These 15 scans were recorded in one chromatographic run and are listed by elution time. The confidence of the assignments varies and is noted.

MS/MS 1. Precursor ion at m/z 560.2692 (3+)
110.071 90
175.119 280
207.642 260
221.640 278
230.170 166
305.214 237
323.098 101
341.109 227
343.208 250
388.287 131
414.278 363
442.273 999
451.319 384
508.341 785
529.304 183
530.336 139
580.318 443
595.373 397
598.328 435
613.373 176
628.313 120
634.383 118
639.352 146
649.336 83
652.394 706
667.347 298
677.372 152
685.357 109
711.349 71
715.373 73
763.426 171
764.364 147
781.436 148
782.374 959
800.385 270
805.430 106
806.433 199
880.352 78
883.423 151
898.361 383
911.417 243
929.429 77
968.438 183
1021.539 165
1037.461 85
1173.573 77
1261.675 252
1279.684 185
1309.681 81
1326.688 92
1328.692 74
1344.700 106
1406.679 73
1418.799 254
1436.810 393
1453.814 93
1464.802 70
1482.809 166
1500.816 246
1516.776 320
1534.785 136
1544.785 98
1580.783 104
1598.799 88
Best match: (+304.21)-HSS(+79.97)SDEGSGK(+304.21) (confidence 90%); alternatively (+304.21)-HSSS(+79.97)DEGSGK(+304.21) (confidence 10%)
The doubt is over which residue is modified.
Mods: a TMTpro tag on the N-terminus, phosphorylation on S3 and a TMTpro tag on K10 | Intensity explained: 43% | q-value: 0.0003
Ion assignments (best match): y1 at 451.319, y2 at 508.341, y3 at 595.373, y4 at 652.394, y5 at 781.436, b1 at 442.273, b1++ at 221.640, b2 at 529.304, b5 at 898.361, y4-H2O at 634.383, y5-H2O at 763.426, b3-H3PO4 at 598.328, b4-H3PO4 at 685.357, b5-H3PO4 at 800.385, b5-H2O at 880.352, b6-H3PO4 at 929.429, a1 at 414.278, Imm-H at 110.071, cleaved tag at 305.214

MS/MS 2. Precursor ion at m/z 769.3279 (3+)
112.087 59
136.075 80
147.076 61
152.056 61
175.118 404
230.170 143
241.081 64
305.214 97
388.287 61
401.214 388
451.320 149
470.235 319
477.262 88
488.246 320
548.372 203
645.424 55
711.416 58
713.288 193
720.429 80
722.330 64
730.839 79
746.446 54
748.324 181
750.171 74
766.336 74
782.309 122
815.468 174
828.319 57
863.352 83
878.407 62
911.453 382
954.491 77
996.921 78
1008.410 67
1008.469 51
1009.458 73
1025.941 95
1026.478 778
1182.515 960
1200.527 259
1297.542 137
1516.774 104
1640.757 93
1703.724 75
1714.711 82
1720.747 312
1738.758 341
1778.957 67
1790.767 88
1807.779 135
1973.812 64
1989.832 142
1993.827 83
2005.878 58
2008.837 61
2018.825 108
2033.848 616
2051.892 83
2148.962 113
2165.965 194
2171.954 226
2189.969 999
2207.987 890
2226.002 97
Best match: (+304.21)-GDRYDDYRDYDS(+79.97)PER (confidence 99%)
Mods: a TMTpro tag on the N-terminus and phosphorylation on S12 | Intensity explained: 42%
Ion assignments: y1 at 175.118, y3 at 401.214, b2 at 477.262, b5 at 911.453, b6 at 1026.478, b9++ at 730.839, b11 at 1738.758, y4-H3PO4 at 470.235, y6-H3PO4 at 748.324, y7-H3PO4 at 863.352, y9-H3PO4 at 1182.515, y10-H3PO4 at 1297.542, b6-H2O at 1008.469, b6-NH3 at 1009.458, b9-NH3++ at 722.330, b11-H2O at 1720.747, b12-H3PO4 at 1807.779, Imm-R-NH3 at 112.087, Imm-Y at 136.075, cleaved tag at 305.214

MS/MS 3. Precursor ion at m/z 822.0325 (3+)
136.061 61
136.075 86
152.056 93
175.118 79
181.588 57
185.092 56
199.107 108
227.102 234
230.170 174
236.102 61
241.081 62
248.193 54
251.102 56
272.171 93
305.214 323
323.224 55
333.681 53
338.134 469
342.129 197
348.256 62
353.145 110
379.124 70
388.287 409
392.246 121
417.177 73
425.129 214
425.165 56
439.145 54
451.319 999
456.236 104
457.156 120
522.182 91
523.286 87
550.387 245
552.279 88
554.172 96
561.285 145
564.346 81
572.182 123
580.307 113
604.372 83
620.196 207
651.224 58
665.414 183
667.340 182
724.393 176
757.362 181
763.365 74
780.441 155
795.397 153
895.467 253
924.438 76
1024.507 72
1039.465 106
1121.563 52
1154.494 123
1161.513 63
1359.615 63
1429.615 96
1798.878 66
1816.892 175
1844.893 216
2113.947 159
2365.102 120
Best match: (+304.21)-SMGSQEDDSGNK(+304.21)PS(+79.97)SYS (confidence 50%); alternatively (+304.21)-SMGSQEDDSGNK(+304.21)PSS(+79.97)YS (confidence 40%); alternatively (+304.21)-SMGSQEDDSGNK(+304.21)PSSYS(+79.97) (confidence 10%)
The doubt is over which residue is modified.
Ion assignments (best match): y5 at 620.196, b1 at 392.246, b2 at 523.286, b3 at 580.307, b4 at 667.340, b5 at 795.397, b6 at 924.438, b7 at 1039.465, b8 at 1154.494, b12 at 1844.893, y2-H2O at 251.102, y3-H2O at 338.134, y4-H3PO4 at 425.165, a12 at 1816.892, GNK(+304.21) internal at 604.372, Imm-Y at 136.075, cleaved tag at 305.214

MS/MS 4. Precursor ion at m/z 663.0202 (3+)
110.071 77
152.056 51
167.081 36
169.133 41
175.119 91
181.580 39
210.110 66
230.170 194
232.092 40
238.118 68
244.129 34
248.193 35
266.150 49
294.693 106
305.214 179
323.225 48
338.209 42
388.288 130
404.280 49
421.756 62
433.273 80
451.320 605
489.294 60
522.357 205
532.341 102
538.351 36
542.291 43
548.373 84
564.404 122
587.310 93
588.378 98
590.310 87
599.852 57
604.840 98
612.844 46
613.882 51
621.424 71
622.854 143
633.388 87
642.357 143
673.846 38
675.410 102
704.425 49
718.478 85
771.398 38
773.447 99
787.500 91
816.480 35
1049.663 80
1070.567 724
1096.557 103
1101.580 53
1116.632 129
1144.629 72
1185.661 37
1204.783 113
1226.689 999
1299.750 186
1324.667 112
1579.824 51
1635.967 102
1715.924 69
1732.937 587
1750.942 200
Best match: (+304.21)-QVTAS(+79.97)PSSGLSHK(+304.21) (confidence 98%)
Mods: a TMTpro tag on the N-terminus, phosphorylation on S5 and a TMTpro tag on K13 | Intensity explained: 24% | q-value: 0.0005
Ion assignments: y1 at 451.320, y2 at 588.378, y2++ at 294.693, y3 at 675.410, y3++ at 338.209, y8 at 1116.632, b1 at 433.273, b2 at 532.341, b3 at 633.388, b4 at 704.425, y9-H3PO4 at 1185.661, b5-H3PO4 at 773.447, b9-H3PO4 at 1101.580, SSG internal at 232.092, Imm-H at 110.071, cleaved tag at 305.214

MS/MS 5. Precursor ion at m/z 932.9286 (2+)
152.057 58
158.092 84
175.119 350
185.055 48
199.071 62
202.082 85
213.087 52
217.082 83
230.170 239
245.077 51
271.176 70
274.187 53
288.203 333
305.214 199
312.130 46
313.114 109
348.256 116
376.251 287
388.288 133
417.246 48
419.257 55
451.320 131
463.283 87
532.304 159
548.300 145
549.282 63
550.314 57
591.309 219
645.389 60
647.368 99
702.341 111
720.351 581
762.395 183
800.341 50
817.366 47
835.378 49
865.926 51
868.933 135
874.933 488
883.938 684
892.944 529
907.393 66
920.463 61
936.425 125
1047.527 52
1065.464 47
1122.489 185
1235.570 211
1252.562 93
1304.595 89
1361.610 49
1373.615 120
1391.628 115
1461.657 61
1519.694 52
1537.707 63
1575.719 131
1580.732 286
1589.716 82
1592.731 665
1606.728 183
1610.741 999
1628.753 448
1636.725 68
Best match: (+304.21)-ASS(+79.97)LGETDESSELR (confidence 99%)
Mods: a TMTpro tag on the N-terminus and phosphorylation on S3 | Intensity explained: 42% | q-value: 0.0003
Ion assignments: y1 at 175.119, y2 at 288.203, y3 at 417.246, y5 at 591.309, y6 at 720.351, y7 at 835.378, y8 at 936.425, y9 at 1065.464, y10 at 1122.489, y11 at 1235.570, b1 at 376.251, b2 at 463.283, y1-NH3 at 158.092, y2-NH3 at 271.176, y6-H2O at 702.341, y7-H2O at 817.366, y12-H3PO4 at 1304.595, y13-H3PO4 at 1391.628, b3-H3PO4 at 532.304, b4-H3PO4 at 645.389, b8-H3PO4 at 1047.527, a1 at 348.256, parent-H3PO4++ at 883.938, TD-H2O internal at 199.071, TD internal at 217.082, DE internal at 245.077, cleaved tag at 305.214

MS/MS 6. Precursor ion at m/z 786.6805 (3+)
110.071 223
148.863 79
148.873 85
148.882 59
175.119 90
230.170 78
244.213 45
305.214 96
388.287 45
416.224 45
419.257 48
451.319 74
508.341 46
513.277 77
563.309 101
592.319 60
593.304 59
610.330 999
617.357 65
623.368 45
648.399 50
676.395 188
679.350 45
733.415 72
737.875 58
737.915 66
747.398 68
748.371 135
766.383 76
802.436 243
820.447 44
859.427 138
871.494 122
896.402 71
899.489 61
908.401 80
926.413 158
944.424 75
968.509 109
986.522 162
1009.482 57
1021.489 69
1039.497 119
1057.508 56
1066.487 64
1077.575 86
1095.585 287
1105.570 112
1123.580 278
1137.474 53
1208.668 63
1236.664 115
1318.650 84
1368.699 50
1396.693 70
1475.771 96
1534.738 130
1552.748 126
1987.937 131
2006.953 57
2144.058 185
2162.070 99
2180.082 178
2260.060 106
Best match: (+304.21)-NSGLGS(+79.97)PSHLC(+57.02)SS(+79.97)PPGPSR (confidence 55%); alternatively (+304.21)-NSGLGSPS(+79.97)HLC(+57.02)SS(+79.97)PPGPSR (confidence 40%)
The doubt is over which residue is modified.
Ion assignments (best match): y1 at 175.119, y4 at 416.224, y5 at 513.277, y6 at 610.330, y10 at 1137.474, b1 at 419.257, b3 at 563.309, b4 at 676.395, b5 at 733.415, y6-H2O at 592.319, y6-NH3 at 593.304, y7-H3PO4 at 679.350, y8-H3PO4 at 766.383, y9-H3PO4 at 926.413, y10-H3PO4 at 1039.497, b6-H3PO4 at 802.436, b7-H3PO4 at 899.489, b8-H3PO4 at 986.522, b8-H2O at 1066.487, b9-H3PO4 at 1123.580, b10-H3PO4 at 1236.664, b11-H3PO4 at 1396.693, a4 at 648.399, Imm-H at 110.071, cleaved tag at 305.214

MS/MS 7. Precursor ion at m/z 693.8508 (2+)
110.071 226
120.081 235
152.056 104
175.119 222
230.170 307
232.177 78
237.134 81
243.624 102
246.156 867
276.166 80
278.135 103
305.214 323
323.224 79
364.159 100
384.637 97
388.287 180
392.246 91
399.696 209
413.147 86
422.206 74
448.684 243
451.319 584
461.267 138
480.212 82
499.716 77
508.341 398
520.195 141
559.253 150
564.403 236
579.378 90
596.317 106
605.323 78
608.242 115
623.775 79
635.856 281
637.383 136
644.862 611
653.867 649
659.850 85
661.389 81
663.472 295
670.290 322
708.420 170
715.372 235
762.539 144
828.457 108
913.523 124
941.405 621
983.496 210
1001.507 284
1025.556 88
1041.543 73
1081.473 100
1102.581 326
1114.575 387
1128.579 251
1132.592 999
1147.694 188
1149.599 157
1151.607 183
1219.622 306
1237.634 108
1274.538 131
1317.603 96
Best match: (+304.21)-SS(+79.97)LPAVSDAR (confidence 95%)
Mods: a TMTpro tag on the N-terminus and phosphorylation on S2 | Intensity explained: 19% | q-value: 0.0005
Ion assignments: y1 at 175.119, y2 at 246.156, y7 at 715.372, y8 at 828.457, b1 at 392.246, b2-H3PO4 at 461.267, parent-H3PO4++ at 644.862, cleaved tag at 305.214

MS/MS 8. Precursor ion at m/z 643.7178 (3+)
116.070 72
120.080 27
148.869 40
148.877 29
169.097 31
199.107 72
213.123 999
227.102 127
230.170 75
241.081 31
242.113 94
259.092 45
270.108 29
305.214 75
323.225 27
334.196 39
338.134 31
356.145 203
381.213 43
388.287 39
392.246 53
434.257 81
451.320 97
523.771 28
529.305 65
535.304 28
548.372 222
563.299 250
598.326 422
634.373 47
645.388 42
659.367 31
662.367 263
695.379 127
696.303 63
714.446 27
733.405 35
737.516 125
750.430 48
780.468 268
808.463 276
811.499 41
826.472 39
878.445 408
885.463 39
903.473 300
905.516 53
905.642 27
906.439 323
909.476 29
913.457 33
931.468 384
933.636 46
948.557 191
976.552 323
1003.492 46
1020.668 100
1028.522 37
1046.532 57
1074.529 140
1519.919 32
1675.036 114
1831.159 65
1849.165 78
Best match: (+304.21)-K(+304.21)PVSPPS(+79.97)PK(+304.21) (confidence 90%)
Mods: a TMTpro tag on the N-terminus, a TMTpro tag on K1, phosphorylation on S7 and a TMTpro tag on K9 | Intensity explained: 10% | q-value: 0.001
Ion assignments: y1 at 451.320, y2 at 548.372, y5 at 909.476, b1 at 737.516, b3 at 933.636, b4 at 1020.668, y4-H3PO4 at 714.446, y5-H3PO4 at 811.499, a3 at 905.642, cleaved tag at 305.214

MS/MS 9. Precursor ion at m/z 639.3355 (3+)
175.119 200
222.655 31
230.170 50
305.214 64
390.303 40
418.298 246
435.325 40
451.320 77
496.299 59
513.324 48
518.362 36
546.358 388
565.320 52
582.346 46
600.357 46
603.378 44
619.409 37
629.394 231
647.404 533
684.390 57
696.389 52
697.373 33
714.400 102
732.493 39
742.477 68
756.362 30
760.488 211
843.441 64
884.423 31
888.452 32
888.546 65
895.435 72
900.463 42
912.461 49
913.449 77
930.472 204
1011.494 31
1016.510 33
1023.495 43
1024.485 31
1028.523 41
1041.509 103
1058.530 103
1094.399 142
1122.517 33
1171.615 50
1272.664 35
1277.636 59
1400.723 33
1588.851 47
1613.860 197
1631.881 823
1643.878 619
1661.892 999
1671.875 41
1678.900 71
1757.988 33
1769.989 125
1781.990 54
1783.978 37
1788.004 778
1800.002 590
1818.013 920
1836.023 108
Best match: (+304.21)-LQTLQSENSS(+79.97)LRR (confidence 80%); alternatively (+304.21)-LQTLQSENS(+79.97)SLRR (confidence 15%)
The doubt is over which residue is modified.
Ion assignments (best match): y1 at 175.119, y3++ at 222.655, b1 at 418.298, b2 at 546.358, b3 at 647.404, b4 at 760.488, b5 at 888.546, y4-H3PO4 at 513.324, y5-H3PO4 at 600.357, y6-H3PO4 at 714.400, y7-H3PO4 at 843.441, y8-H3PO4 at 930.472, y9-H3PO4 at 1058.530, y10-H3PO4 at 1171.615, y11-H3PO4 at 1272.664, y12-H3PO4 at 1400.723, b3-H2O at 629.394, b4-H2O at 742.477, a1 at 390.303, a2 at 518.362, a3 at 619.409, a4 at 732.493, cleaved tag at 305.214

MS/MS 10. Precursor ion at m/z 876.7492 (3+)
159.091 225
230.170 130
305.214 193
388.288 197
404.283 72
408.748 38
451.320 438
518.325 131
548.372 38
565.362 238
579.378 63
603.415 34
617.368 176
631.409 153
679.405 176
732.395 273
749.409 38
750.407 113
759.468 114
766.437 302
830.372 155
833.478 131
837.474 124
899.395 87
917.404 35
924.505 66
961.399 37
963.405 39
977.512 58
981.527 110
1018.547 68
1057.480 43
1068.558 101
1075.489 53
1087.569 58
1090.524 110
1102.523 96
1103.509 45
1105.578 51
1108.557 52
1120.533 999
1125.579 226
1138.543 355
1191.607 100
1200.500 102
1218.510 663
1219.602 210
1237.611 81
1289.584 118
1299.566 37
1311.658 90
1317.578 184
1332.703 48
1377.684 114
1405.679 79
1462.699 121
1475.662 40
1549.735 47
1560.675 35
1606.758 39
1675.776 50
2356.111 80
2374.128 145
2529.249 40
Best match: (+304.21)-RS(+79.97)SDSWDVWGSGSASNNK(+304.21) (confidence 50%); alternatively (+304.21)-RSS(+79.97)DSWDVWGSGSASNNK(+304.21) (confidence 40%); alternatively (+304.21)-RSSDS(+79.97)WDVWGSGSASNNK(+304.21) (confidence 10%)
The doubt is over which residue is modified.
Ion assignments (best match): y1 at 451.320, y2 at 565.362, y3 at 679.405, y4 at 766.437, y5 at 837.474, y6 at 924.505, y7 at 981.527, y8 at 1068.558, y9 at 1125.579, y10 at 1311.658, b4 at 830.372, b5 at 917.404, b7 at 1218.510, b8 at 1317.578, b10 at 1560.675, y4-NH3 at 749.409, y9-NH3 at 1108.557, b3-H3PO4 at 617.368, b4-H3PO4 at 732.395, b5-H2O at 899.395, b7-H3PO4 at 1120.533, b7-H2O at 1200.500, b8-H3PO4 at 1219.602, b8-H2O at 1299.566, b9-H3PO4 at 1405.679, b10-H3PO4 at 1462.699, b11-H3PO4 at 1549.735, b12-H3PO4 at 1606.758, a8 at 1289.584, Imm-W at 159.091, cleaved tag at 305.214

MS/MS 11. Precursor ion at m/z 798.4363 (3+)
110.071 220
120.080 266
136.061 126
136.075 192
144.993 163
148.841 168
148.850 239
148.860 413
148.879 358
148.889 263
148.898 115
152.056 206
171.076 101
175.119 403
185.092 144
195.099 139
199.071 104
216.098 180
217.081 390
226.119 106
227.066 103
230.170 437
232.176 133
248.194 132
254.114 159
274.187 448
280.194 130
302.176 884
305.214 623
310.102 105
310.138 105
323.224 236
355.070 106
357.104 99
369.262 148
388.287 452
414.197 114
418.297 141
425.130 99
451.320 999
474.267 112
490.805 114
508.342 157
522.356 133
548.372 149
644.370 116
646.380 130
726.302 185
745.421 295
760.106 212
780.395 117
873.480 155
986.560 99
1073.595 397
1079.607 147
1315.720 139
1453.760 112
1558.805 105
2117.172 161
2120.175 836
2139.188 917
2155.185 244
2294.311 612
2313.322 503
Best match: (+304.21)-K(+304.21)SSS(+79.97)LESLQTAVAEVR (confidence 70%); alternatively (+304.21)-K(+304.21)SS(+79.97)SLESLQTAVAEVR (confidence 20%); alternatively (+304.21)-K(+304.21)S(+79.97)SSLESLQTAVAEVR (confidence 5%)
The doubt is over which residue is modified.
Ion assignments (best match): y1 at 175.119, y2 at 274.187, y4 at 474.267, y6 at 644.370, y7 at 745.421, y8 at 873.480, y9 at 986.560, y10 at 1073.595, y12 at 1315.720, b1++ at 369.262, y15-H3PO4 at 1558.805, b4-H3PO4++ at 490.805, cleaved tag at 305.214

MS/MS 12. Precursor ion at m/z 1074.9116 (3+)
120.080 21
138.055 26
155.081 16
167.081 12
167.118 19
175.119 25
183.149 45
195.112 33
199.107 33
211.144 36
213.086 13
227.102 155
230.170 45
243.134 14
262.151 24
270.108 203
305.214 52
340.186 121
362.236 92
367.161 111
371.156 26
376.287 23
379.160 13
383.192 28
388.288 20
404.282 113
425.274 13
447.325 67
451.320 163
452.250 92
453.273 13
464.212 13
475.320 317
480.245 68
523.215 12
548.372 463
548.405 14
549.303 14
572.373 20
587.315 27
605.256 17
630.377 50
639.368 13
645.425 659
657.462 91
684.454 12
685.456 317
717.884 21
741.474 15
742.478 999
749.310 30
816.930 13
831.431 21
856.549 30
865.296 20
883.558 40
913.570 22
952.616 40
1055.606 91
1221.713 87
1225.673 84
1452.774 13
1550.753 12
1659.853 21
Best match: (+304.21)-GIPLPTGDTS(+79.97)PEPELLPGDPLPPPK(+304.21) (confidence 85%); alternatively (+304.21)-GIPLPTGDT(+79.97)SPEPELLPGDPLPPPK(+304.21) (confidence 15%)
The doubt is over which residue is modified.
Mods: a TMTpro tag on the N-terminus, phosphorylation on S10 and a TMTpro tag on K25 | Intensity explained: 85%
Ion assignments (best match): y1 at 451.320, y2 at 548.372, y3 at 645.425, y4 at 742.478, y6 at 952.616, y9 at 1221.713, b1 at 362.236, b2 at 475.320, b3 at 572.373, b4 at 685.456, b6 at 883.558, b8 at 1055.606, b10-H3PO4 at 1225.673, a2 at 447.325, a4 at 657.462, PG internal at 155.081, PP-CO internal at 167.118, IP-CO internal at 183.149, PP internal at 195.112, PT internal at 199.107, IP internal at 211.144, DP internal at 213.086, PE internal at 227.102, EL internal at 243.134, PGD internal at 270.108, PEL internal at 340.186, PGDP internal at 367.161, PTGD internal at 371.156, LPGD internal at 383.192, PELL internal at 453.273, PGDPL internal at 480.245, cleaved tag at 305.214

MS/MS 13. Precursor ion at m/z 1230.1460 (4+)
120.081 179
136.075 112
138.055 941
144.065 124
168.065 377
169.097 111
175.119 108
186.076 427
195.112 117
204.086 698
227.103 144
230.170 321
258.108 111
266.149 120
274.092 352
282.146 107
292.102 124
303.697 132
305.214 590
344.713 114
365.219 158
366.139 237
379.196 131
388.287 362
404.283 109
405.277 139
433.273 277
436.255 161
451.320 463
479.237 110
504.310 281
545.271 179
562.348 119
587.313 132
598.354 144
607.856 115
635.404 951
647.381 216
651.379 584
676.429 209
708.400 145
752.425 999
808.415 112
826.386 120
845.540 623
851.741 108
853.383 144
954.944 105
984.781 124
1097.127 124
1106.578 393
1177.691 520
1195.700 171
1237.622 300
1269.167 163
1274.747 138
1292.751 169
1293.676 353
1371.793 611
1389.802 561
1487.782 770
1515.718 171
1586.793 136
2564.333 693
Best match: (+304.21)-QAFTPSSTMMEVFLQEK(+304.21)PPAVATSTAAPPPPSS(+79.97)PLPSK(+304.21) (confidence 75%); alternatively (+304.21)-QAFTPSSTMMEVFLQEK(+304.21)PPAVATSTAAPPPPS(+79.97)SPLPSK(+304.21) (confidence 15%)
The doubt is over which residue is modified.
Ion assignments (best match): y1 at 451.320, y3 at 635.404, y5 at 845.540, y9 at 1293.676, y11 at 1487.782, b1 at 433.273, b2 at 504.310, b3 at 651.379, b4 at 752.425, b11 at 1515.718, b17 at 2564.333, y9-H3PO4 at 1195.700, y9-H3PO4++ at 598.354, y10-H3PO4 at 1292.751, y11-H3PO4 at 1389.802, b8-H2O at 1106.578, b9-H2O at 1237.622, a1 at 405.277, PA internal at 169.097, PP internal at 195.112, QE internal at 258.108, PPA internal at 266.149, PPS internal at 282.146, PPAV internal at 365.219, PPPS internal at 379.196, PPAVA internal at 436.255, EK(+304.21) internal at 562.348, Imm-F at 120.081, cleaved tag at 305.214

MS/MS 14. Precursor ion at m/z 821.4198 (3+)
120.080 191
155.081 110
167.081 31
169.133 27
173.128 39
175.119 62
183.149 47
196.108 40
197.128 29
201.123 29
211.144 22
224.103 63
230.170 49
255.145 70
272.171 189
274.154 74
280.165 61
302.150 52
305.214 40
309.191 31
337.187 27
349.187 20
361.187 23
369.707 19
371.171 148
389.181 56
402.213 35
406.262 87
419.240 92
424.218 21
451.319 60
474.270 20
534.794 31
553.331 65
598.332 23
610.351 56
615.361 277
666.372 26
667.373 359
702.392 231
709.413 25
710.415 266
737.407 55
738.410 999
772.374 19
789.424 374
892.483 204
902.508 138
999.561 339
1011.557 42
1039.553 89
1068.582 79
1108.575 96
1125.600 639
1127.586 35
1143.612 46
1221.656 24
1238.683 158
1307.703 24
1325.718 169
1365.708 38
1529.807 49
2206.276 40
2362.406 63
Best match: (+304.21)-TFGGAPGFSLGS(+79.97)PLSSPVFPR (confidence 99%)
Mods: a TMTpro tag on the N-terminus and phosphorylation on S12 | Intensity explained: 85%
Ion assignments: y1 at 175.119, y2 at 272.171, y3 at 419.240, y5 at 615.361, y6 at 702.392, y7 at 789.424, y8 at 902.508, y9 at 999.561, b1 at 406.262, b2 at 553.331, b3 at 610.351, b4 at 667.373, b5 at 738.410, b7 at 892.483, b8 at 1039.553, y2-NH3 at 255.145, y3-NH3 at 402.213, y5-NH3 at 598.332, y10-H3PO4 at 1068.582, y10-H3PO4++ at 534.794, y11-H3PO4 at 1125.600, y12-H3PO4 at 1238.683, y13-H3PO4 at 1325.718, y15-H3PO4 at 1529.807, b9-H2O at 1108.575, b10-H2O at 1221.656, b12-H3PO4 at 1365.708, a5 at 710.415, a8 at 1011.557, PG internal at 155.081, PV-CO internal at 169.133, SL-CO internal at 173.128, PL-CO internal at 183.149, PV internal at 197.128, SL internal at 201.123, PL internal at 211.144, PGF internal at 302.150, PGFS internal at 389.181, Imm-F at 120.080, cleaved tag at 305.214

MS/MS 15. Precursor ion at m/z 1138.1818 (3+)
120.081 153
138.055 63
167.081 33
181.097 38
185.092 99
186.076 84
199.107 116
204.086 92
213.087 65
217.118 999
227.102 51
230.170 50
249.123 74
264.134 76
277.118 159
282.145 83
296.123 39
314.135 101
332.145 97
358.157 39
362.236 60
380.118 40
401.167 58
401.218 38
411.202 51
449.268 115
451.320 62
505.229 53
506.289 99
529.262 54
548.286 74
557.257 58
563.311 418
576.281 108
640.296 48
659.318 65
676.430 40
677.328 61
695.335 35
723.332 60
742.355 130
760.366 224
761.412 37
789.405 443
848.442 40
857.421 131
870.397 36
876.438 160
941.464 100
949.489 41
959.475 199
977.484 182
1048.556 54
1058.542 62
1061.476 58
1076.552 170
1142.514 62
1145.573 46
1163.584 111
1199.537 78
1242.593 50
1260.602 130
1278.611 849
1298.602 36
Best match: (+304.21)-GSGGPESTVSDPPSFFTT(+79.97)PTSDGVFELDPT (confidence 50%); alternatively (+304.21)-GSGGPESTVSDPPSFFTTPTS(+79.97)DGVFELDPT (confidence 20%); alternatively (+304.21)-GSGGPESTVSDPPSFFT(+79.97)TPTSDGVFELDPT (confidence 10%); alternatively (+304.21)-GSGGPESTVSDPPS(+79.97)FFTTPTSDGVFELDPT (confidence 5%)
The doubt is over which residue is modified.
Ion assignments (best match): y2 at 217.118, y3 at 332.145, b1 at 362.236, b2 at 449.268, b3 at 506.289, b4 at 563.311, b6 at 789.405, b7 at 876.438, b8 at 977.484, b9 at 1076.552, b10 at 1163.584, b11 at 1278.611, y2-H2O at 199.107, y3-H2O at 314.135, y10-H2O at 1061.476, b8-H2O at 959.475, b9-H2O at 1058.542, b10-H2O at 1145.573, b11-H2O at 1260.602, a6 at 761.412, a7 at 848.442, a8 at 949.489, a9 at 1048.556, PS-H2O internal at 167.081, PS internal at 185.092, DP internal at 213.087, PE internal at 227.102, FT internal at 249.123, PPS-H2O internal at 264.134, FE internal at 277.118, PPS internal at 282.145, TT(+79.97)P internal at 380.118, PTSD internal at 401.167, FELD internal at 505.229, PTSDGV internal at 557.257, PPSFF internal at 576.281, PPSFFT internal at 677.328, Imm-F at 120.081

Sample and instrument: Sample: Mus musculus. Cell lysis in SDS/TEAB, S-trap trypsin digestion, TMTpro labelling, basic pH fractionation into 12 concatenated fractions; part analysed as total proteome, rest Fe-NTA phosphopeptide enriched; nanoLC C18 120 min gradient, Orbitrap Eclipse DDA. Conditions of this sample: material: chondrocytes; extract: phosphopeptide enriched (Fe-NTA); fraction: 12. Proteins were proteolysed with trypsin.